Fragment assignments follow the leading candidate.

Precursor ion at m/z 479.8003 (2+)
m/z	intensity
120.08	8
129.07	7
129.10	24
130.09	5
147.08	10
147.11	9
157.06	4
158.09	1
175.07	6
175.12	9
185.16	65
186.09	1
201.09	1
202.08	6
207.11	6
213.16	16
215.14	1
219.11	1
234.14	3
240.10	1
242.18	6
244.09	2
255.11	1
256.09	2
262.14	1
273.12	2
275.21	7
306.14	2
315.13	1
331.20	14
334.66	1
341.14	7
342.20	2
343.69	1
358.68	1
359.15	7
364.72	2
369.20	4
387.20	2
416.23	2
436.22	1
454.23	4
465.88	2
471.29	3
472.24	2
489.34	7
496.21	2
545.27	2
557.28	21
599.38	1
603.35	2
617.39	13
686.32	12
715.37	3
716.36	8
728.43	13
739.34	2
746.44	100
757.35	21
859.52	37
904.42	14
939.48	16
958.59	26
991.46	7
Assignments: 129.10 (y1-H2O) | 130.09 (y1-NH3) | 147.11 (y1) | 185.16 (a2) | 213.16 (b2) | 215.14 (int TL) | 242.18 (int LK) | 275.21 (y2) | 341.14 (int EQT-H2O) | 342.20 (b3) | 359.15 (int EQT) | 364.72 (y6-H2O++) | 471.29 (prec-NH3++) | 472.24 (int IEQT) | 489.34 (y4) | 599.38 (y5-H2O) | 617.39 (y5) | 728.43 (y6-H2O) | 746.44 (y6) | 859.52 (y7) | 958.59 (prec)
Potential peptides:
- VIEQTLKK - 99%
Modifications: none
Elemental formula: C43H79N11O13
Theoretical neutral mass: 957.5859 Da
Mass error: +0.2 ppm
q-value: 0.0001
Protein match: Acetyl-coenzyme A carboxylase carboxyl transferase subunit beta, chloroplastic (accD, P56765)
Protein positions: 435-442
Precursor neutral mass: 957.586 Da
Order not fixed by the main ion series: T5-L6

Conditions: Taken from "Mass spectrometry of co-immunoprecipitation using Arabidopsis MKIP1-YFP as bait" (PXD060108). Species sampled: Arabidopsis thaliana. Digestion of the proteins employed trypsin. Acquired on Q Exactive. Fragment m/z values are singly charged equivalents where a charge could be assigned, and as recorded otherwise.